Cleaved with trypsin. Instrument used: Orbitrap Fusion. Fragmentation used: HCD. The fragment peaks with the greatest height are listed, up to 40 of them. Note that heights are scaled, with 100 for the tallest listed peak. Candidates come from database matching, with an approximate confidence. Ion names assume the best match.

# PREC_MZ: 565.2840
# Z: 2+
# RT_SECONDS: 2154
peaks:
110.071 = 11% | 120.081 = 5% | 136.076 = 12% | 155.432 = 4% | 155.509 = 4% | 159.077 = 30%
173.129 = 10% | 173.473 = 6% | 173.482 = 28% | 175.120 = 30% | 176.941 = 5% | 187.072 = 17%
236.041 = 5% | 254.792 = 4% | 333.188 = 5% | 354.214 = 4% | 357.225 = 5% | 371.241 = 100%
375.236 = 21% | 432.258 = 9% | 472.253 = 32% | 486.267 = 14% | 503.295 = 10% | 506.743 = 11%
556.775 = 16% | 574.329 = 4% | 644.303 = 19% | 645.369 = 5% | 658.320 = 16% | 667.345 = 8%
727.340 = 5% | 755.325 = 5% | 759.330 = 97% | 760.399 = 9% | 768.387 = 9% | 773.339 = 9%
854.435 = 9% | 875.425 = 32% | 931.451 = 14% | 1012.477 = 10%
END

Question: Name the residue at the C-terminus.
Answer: R (arginine).

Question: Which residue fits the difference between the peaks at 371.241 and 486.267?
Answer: Subtraction gives 115.026, which matches the residue mass of aspartate (D) (115.027).

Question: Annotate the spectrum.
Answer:
- a2, 173.13
- y1, 175.12
- y3-NH3, 354.21
- b3, 357.23
- y3, 371.24
- b4, 472.25
- y4, 486.27
- precursor-NH3²⁺, 556.78
- b6, 644.30
- y6, 658.32
- y7-H2O, 755.33
- b7, 759.33
- y7, 773.34

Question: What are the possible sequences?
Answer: SLRN[+0.9840]GDDPVR
Match probability: 99%
Not ruled out: n/a